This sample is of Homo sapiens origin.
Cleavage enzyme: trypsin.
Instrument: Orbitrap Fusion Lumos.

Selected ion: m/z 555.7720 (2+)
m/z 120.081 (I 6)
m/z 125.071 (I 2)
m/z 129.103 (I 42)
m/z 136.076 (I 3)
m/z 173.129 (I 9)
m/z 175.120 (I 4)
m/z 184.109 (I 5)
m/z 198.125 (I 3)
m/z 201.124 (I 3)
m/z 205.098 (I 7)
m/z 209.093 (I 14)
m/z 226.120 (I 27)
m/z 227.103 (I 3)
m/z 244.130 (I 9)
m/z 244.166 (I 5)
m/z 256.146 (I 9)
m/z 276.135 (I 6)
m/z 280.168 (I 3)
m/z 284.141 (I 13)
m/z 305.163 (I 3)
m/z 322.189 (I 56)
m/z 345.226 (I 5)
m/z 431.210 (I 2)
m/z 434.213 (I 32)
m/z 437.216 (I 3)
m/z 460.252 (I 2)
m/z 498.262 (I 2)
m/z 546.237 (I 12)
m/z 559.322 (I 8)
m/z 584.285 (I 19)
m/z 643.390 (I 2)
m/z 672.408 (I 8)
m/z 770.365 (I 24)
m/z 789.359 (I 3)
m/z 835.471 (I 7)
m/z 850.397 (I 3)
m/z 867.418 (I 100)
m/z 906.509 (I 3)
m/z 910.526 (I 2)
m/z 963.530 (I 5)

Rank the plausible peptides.
DKPWFDFR (prob. 99%)

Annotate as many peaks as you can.
imm(F)	120.08
y1	175.12
b2-H2O	226.12
b2-NH3	227.10
b2	244.13
internal-PW-CO	256.15
internal-PW	284.14
y2-NH3	305.16
y2	322.19
internal-PWF	431.21
y6²⁺	434.21
y3	437.22
y7²⁺	498.26
internal-PWFD	546.24
y4	584.29
y5	770.37
b6	789.36
y6-NH3	850.40
y6	867.42

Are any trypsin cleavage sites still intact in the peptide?
None.